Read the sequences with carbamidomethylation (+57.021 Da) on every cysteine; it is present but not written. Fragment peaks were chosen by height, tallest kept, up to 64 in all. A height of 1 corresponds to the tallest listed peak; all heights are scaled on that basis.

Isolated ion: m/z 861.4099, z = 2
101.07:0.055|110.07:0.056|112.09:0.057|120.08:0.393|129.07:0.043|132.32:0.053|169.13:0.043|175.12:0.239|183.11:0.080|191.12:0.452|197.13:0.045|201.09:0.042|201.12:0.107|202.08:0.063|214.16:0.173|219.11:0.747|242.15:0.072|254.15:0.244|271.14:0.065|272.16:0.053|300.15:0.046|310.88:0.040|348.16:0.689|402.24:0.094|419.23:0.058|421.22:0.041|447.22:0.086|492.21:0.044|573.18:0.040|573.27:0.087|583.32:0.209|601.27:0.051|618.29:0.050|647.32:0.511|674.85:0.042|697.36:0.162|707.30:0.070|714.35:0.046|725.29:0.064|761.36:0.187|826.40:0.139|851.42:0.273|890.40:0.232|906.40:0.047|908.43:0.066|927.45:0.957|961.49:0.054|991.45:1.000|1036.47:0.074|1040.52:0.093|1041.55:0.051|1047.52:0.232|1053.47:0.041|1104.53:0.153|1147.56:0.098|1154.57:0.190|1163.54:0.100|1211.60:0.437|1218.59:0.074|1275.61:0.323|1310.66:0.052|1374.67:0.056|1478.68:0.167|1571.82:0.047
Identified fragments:
y1 +R	175.12
y3 +VM[Oxidation]	421.22
y5 +PE	647.32
y6 +N	761.36
y7 +E	890.40
y8 +T	991.45
y9 +I	1104.53
y10 +N	1218.59
y11 +G	1275.61
y12 +V	1374.67
b2 +FA	219.11
b3 +E	348.16
b4 +V	447.22
b6 +GN	618.29
y5-CH4SO	583.32
y6-CH4SO	697.36
y7-CH4SO	826.40
y8-CH4SO	927.45
y11-CH4SO	1211.60
b6-NH3	601.27
b7-NH3	714.35
b11-H2O	1154.57
a2	191.12
a4	419.23
internal AE	201.09
internal AEV	300.15
immonium R-NH3	112.09
immonium F	120.08
Call: FAEVGNITENPEVM[Oxidation]R, 0.99
Precursor error: -2.2 ppm | Intensity explained: 72% | Bond coverage: 11 of 14 | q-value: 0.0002 | Precursor neutral mass: 1720.805 Da

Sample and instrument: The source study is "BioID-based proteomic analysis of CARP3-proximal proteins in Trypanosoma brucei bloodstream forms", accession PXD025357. Sample origin: Trypanosoma brucei. Experimental condition: material: cells; time: bloodstream form. Proteolytic enzyme: trypsin. MS/MS acquired on Q Exactive. Multiply charged fragments may be listed at their singly charged m/z, since the data were charge-deconvoluted.